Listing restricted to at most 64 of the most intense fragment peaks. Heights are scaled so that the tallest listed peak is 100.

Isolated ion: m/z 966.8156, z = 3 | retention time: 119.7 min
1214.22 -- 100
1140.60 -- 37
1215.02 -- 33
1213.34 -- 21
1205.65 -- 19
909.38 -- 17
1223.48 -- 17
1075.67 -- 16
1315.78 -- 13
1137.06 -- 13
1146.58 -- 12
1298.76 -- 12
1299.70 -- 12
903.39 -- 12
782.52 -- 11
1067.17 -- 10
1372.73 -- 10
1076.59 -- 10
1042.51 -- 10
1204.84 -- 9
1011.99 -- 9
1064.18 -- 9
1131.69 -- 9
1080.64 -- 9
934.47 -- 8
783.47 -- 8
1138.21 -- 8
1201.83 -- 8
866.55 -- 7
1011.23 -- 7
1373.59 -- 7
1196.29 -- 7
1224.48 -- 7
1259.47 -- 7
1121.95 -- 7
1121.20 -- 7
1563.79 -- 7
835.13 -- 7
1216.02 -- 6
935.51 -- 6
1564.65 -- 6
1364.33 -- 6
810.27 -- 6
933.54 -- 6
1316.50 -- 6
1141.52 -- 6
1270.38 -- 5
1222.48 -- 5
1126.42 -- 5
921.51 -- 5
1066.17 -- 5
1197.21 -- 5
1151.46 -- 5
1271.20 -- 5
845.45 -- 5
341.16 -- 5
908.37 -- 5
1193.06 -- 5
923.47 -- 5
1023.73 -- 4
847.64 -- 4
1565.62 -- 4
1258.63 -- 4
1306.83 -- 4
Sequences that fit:
#1 GDEGIFEESFIEER[+10.0083]R[+10.0083]QGLEQFINK[+8.0142] (0.99)
Elemental formula: C108[13C]18H192N24[15N]10O43 | Monoisotopic mass: 2897.4190 Da | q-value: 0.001 | Measured neutral mass: 2897.425 Da | Residues whose order the peaks leave open: G1-G4, S9-I22
Peak labels:
1214.22 -- 100 y19^2
1140.60 -- 37 y18^2
1215.02 -- 33 unassigned
1213.34 -- 21 unassigned
1205.65 -- 19 unassigned
909.38 -- 17 unassigned
1223.48 -- 17 unassigned
1075.67 -- 16 unassigned
1315.78 -- 13 b22^2
1137.06 -- 13 unassigned
1146.58 -- 12 unassigned
1298.76 -- 12 unassigned
1299.70 -- 12 unassigned
903.39 -- 12 unassigned
782.52 -- 11 unassigned
1067.17 -- 10 y17-18^2
1372.73 -- 10 b23^2
1076.59 -- 10 unassigned
1042.51 -- 10 unassigned
1204.84 -- 9 unassigned
1011.99 -- 9 y16^2
1064.18 -- 9 unassigned
1131.69 -- 9 y18-18^2
1080.64 -- 9 unassigned
934.47 -- 8 unassigned
783.47 -- 8 unassigned
1138.21 -- 8 unassigned
1201.83 -- 8 unassigned
866.55 -- 7 unassigned
1011.23 -- 7 unassigned
1373.59 -- 7 unassigned
1196.29 -- 7 unassigned
1224.48 -- 7 unassigned
1259.47 -- 7 unassigned
1121.95 -- 7 unassigned
1121.20 -- 7 unassigned
1563.79 -- 7 unassigned
835.13 -- 7 unassigned
1216.02 -- 6 unassigned
935.51 -- 6 unassigned
1564.65 -- 6 unassigned
1364.33 -- 6 unassigned
810.27 -- 6 unassigned
933.54 -- 6 unassigned
1316.50 -- 6 unassigned
1141.52 -- 6 unassigned
1270.38 -- 5 unassigned
1222.48 -- 5 unassigned
1126.42 -- 5 unassigned
921.51 -- 5 unassigned
1066.17 -- 5 unassigned
1197.21 -- 5 unassigned
1151.46 -- 5 unassigned
1271.20 -- 5 unassigned
845.45 -- 5 unassigned
341.16 -- 5 b4-18
908.37 -- 5 unassigned
1193.06 -- 5 unassigned
923.47 -- 5 unassigned
1023.73 -- 4 unassigned
847.64 -- 4 y20^3
1565.62 -- 4 unassigned
1258.63 -- 4 unassigned
1306.83 -- 4 unassigned

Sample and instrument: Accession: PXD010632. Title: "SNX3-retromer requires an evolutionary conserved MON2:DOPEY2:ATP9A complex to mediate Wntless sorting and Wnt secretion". Sample source (organism): Homo sapiens. Experimental condition: strain: RPE-1; material: cell lysate; extract: GFP nanotrap immunoprecipitation; silac channels: GFP (light), GFP-SNX3 (medium), GFP-SNX12 (heavy). The proteins had been digested by trypsin. These are CID spectra acquired on LTQ Orbitrap Velos. Fragment tolerance: 0.5 m/z.